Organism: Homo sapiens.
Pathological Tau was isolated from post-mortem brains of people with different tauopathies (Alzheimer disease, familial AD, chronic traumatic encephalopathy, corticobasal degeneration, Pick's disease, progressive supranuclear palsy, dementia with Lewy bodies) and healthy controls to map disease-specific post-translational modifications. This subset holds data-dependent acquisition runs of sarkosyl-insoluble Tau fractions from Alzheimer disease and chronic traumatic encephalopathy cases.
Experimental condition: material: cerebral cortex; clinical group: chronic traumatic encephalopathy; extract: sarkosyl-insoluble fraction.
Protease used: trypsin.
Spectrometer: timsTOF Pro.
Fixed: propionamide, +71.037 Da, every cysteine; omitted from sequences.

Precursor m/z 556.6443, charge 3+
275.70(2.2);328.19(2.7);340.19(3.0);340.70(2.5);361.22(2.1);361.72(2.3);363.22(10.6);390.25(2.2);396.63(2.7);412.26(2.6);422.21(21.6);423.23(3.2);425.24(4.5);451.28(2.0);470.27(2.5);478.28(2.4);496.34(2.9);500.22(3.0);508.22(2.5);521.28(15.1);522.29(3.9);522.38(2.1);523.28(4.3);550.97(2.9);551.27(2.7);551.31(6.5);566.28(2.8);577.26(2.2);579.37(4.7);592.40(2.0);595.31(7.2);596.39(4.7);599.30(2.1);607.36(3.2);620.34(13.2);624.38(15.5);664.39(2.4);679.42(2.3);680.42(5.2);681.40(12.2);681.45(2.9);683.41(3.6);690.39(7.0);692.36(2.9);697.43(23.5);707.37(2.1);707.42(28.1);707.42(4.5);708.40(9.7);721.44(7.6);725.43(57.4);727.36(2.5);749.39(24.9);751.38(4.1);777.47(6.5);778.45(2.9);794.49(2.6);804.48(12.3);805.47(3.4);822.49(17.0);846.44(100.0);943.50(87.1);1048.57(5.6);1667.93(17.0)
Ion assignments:
* 340.19 = PLE internal
* 363.22 = b6++
* 422.21 = y3+
* 423.23 = PPEV internal
* 425.24 = PEVV internal
* 521.28 = y4+
* 522.29 = PPEVV internal
* 550.97 = precursor-NH3+++
* 596.39 = a5+
* 607.36 = b5-NH3+
* 620.34 = y5+
* 624.38 = b5+
* 692.36 = y12++
* 697.43 = a6+
* 707.42 = b6-H2O+
* 708.40 = b6-NH3+
* 725.43 = b6+
* 749.39 = y6+
* 794.49 = a7+
* 804.48 = b7-H2O+
* 805.47 = b7-NH3+
* 822.49 = b7+
* 846.44 = y7+
* 943.50 = y8+
* 1048.57 = b9+
* 1667.93 = precursor+
Top hit: KRPLETPPEVVCTK
Confidence: confident
Could also be: none
Backbone bonds with an ion: 8 of 13
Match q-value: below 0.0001
Protein match: RNA-binding protein Nova-2 (NOVA2, Q9UNW9)
Protein positions: 10-23
Measured neutral mass: 1666.911 Da